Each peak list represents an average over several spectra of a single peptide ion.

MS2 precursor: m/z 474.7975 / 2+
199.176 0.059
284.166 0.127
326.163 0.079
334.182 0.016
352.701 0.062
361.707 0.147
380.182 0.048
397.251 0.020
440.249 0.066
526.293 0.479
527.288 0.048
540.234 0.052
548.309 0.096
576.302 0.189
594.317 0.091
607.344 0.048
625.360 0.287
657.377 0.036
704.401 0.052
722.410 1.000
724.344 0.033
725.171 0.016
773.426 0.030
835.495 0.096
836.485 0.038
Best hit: ILPVELHK, confident
Mods: none
Formula: C45H77N11O11
Calculated mass: 947.5804 Da
Share of listed intensity explained: 86%
Order not shown by the fragments: H7-K8
Fragment annotation: 722.41 [y6]; 526.29 [y4]; 625.36 [y5]; 576.30 [PVELH internal]; 361.71 [y6^2+]; 284.17 [y2]; 835.50 [y7]; 326.16 [PVE internal]; 352.70 [y6-18^2+]; 199.18 [a2]; 704.40 [y6-18]; 527.29 [y4 13C]; 607.34 [y5-18]; 380.18 [ELH internal]; 836.49 [y7 13C]; 397.25 [y3]

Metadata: The sample under study is from Zea mays. Tandem mass spectra were obtained by CID.